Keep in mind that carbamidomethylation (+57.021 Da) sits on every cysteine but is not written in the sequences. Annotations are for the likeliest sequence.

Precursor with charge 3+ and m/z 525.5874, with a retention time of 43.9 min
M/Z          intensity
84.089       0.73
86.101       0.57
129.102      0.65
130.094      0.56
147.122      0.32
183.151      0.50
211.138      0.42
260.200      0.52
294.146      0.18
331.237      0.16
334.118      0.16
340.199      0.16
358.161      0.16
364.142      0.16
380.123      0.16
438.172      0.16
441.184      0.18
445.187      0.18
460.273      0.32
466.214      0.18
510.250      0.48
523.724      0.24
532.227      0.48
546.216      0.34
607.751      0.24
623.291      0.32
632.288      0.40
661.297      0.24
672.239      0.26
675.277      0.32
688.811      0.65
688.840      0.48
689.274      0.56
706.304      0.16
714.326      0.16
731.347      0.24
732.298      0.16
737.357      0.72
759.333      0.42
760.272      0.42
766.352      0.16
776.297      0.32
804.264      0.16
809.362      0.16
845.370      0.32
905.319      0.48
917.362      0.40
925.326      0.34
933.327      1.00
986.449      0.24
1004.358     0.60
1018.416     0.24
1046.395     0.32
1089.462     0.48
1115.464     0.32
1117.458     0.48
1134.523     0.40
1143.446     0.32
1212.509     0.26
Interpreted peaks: 260.200 (y2), 331.237 (y3), 460.273 (y4), 510.250 (y8++), 1134.523 (y9), 632.288 (y10++), 688.840 (y11++), 737.357 (y12++), 986.449 (b8), 1115.464 (b9), 129.102 (y1-H2O), 731.347 (y6-H2O), 623.291 (y10-H2O++), 706.304 (b12-NH3++), 358.161 (int(LED))
Candidate sequences:
1. TPLEDNRCEEALK, probability 99%
Chemical formula: C64H107N19O25S | Calculated mass: 1573.7406 Da | Intensity explained: 27% | Bond coverage: 9 of 12 | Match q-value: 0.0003 | Neutral mass: 1573.740 Da | Residues the ladder does not order: N6-C8, L12-K13

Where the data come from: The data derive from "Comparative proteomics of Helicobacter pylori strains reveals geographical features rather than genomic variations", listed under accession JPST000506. Conditions of this sample: organism: Helicobacter pylori. Protein digestion was performed with trypsin.